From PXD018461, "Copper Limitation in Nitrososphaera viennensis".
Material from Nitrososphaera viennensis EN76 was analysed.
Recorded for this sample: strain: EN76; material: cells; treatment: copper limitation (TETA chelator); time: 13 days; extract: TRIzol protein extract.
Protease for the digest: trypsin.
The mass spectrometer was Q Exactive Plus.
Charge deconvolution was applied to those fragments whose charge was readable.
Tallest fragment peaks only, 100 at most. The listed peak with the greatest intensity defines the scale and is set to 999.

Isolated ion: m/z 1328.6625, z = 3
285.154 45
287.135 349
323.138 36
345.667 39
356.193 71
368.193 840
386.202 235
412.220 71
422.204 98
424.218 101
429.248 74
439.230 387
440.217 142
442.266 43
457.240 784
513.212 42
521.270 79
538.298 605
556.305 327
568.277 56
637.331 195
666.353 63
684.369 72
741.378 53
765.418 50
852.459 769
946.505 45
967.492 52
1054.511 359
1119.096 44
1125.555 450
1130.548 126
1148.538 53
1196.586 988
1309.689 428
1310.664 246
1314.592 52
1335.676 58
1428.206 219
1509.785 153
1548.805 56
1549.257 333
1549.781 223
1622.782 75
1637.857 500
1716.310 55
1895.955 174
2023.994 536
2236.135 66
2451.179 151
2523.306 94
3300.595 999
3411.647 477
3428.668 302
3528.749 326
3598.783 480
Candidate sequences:
  NATVAVQGFGNAGQFASQLVEEQGATVIAASDSKGGVYNK: near certain
Modified residues: none
Chemical formula: C172H271N49O60
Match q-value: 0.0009
From protein: Glutamate dehydrogenase (gdhA, A0A060HPJ2)
Residues: 212-251
Taxon: Nitrososphaera viennensis
Precursor neutral mass: 3982.966 Da
Ions assigned: 285.154 internal VQG, 287.135 b3, 356.193 internal AVQG, 368.193 b4-18, 386.202 b4, 424.218 y3, 429.248 a5, 439.230 b5-18, 440.217 b5-17, 457.240 b5, 538.298 b6-18, 556.305 b6, 637.331 y6, 666.353 b7-18, 684.369 b7, 741.378 b8, 765.418 y7, 852.459 y8, 967.492 y9, 1054.511 y10, 1125.555 y11, 1130.548 b12, 1196.586 y12, 1309.689 y13, 1509.785 y15, 1637.857 y17, 2023.994 y20, 2236.135 y22, 3300.595 y33, 3411.647 y34-17, 3428.668 y34, 3598.783 y36